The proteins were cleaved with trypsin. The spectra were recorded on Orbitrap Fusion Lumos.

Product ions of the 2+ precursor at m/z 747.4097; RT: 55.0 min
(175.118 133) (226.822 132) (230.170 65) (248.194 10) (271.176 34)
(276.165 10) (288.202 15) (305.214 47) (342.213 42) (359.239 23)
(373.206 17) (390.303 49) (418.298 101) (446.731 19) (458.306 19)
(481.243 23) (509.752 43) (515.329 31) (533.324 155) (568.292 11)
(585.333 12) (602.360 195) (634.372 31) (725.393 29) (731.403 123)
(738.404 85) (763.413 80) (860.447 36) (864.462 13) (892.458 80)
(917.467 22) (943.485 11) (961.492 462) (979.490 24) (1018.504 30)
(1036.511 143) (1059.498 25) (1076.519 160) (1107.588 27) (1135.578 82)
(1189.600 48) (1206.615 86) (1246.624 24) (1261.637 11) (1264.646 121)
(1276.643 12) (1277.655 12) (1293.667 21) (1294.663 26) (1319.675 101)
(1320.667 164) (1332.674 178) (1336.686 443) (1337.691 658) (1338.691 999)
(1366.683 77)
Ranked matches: {"(tmtpro)-LDTEESGVALR": "99%"}
Modifications: a TMTpro tag on the N-terminus
Elemental formula: C57[13C]7H109N15[15N]2O23
Monoisotopic mass: 1492.8058 Da
Intensity explained: 42%
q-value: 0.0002
Stretches of unproven order: none
Interpreted peaks:
175.118	y1
271.176	y2-NH3
288.202	y2
305.214	whole tag
342.213	y3-NH3
359.239	y3
390.303	a1
418.298	b1
458.306	y4
515.329	y5
533.324	b2
585.333	y6-NH3
602.360	y6
634.372	b3
731.403	y7
738.404	p-H2O 2+
763.413	b4
860.447	y8
864.462	a5
892.458	b5
943.485	y9-H2O
961.492	y9
979.490	b6
1018.504	b7-H2O
1036.511	b7
1059.498	y10-NH3
1076.519	y10
1107.588	a8
1135.578	b8
1206.615	b9